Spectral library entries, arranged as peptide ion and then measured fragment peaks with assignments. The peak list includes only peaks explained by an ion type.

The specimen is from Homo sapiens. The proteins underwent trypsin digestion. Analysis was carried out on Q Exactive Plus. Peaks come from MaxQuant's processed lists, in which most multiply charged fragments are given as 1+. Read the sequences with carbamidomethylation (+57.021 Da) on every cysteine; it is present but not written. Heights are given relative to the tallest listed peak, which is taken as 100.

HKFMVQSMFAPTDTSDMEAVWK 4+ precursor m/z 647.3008
101.071, 7 (imm(Q)) | 104.053, 22 (imm(M)) | 110.071, 7 (imm(H)) | 120.081, 63 (imm(F)) | 147.113, 21 (y1) | 159.091, 10 (imm(W)) | 171.076, 11 (internal TS-H2O) | 181.097, 8 (internal PT-H2O) | 189.087, 5 (internal TS) | 199.109, 6 (internal PT) |
296.123, 23 (internal PTD-H2O) | 314.133, 35 (internal PTD) | 316.165, 8 (y2-NH3) | 333.193, 49 (y2) | 432.259, 10 (y3) | 495.244, 11 (b8++) | 503.297, 23 (y4) | 568.765, 30 (b9++) | 595.284, 6 (b10-H2O++) | 632.334, 30 (y5) |
681.305, 18 (y12-H2O++) | 694.338, 5 (b12-H2O++) | 703.329, 5 (b12++) | 763.376, 35 (y6) | 771.405, 7 (b6) | 878.407, 71 (y7) | 903.392, 5 (b16-H2O++) | 965.439, 58 (y8) | 1066.494, 11 (y9) | 1136.531, 9 (b9) |
1207.574, 100 (b10) | 1520.698, 22 (b13)
Confidence: 99%